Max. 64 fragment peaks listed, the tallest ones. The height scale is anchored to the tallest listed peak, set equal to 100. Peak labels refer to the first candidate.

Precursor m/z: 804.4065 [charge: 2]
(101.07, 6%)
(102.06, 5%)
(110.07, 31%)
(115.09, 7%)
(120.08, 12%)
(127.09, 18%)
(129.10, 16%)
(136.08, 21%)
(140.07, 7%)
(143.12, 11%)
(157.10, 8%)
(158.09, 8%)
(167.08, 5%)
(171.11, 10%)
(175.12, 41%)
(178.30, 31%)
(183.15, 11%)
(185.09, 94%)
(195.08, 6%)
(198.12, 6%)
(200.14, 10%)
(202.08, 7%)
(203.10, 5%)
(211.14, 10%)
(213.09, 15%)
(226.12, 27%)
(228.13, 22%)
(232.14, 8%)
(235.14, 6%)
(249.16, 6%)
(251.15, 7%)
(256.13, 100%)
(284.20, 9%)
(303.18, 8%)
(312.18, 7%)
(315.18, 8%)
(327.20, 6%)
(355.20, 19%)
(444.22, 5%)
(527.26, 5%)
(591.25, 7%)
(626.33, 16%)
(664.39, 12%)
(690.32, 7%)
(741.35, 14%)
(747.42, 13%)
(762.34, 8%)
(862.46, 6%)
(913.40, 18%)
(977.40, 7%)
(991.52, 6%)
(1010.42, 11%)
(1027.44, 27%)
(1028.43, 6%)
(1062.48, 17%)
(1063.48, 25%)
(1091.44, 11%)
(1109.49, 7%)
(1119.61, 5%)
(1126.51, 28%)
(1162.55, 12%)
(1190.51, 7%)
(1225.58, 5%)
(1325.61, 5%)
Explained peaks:
175.12: y1
303.18: y3
762.34: y8
1062.48: y12
171.11: b2
284.20: b3
158.09: y1-17
143.12: a2
102.06: imm. E
136.08: imm. Y
Best match: GLLYVGSGVSGGEEGAR (confidence 90%)
Calculated mass: 1606.7951 Da
Mass error: +2.1 ppm
Share of listed intensity explained: 15%
Backbone bonds with an ion: 6 of 16
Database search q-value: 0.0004
Neutral mass: 1606.798 Da

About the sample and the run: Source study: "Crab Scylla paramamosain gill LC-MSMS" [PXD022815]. Origin (species): Scylla paramamosain. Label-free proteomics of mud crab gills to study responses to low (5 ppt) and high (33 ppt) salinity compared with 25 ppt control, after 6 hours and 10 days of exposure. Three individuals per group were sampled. The proteins underwent trypsin digestion. The instrument in this experiment was Orbitrap Fusion Lumos; ions were fragmented by HCD.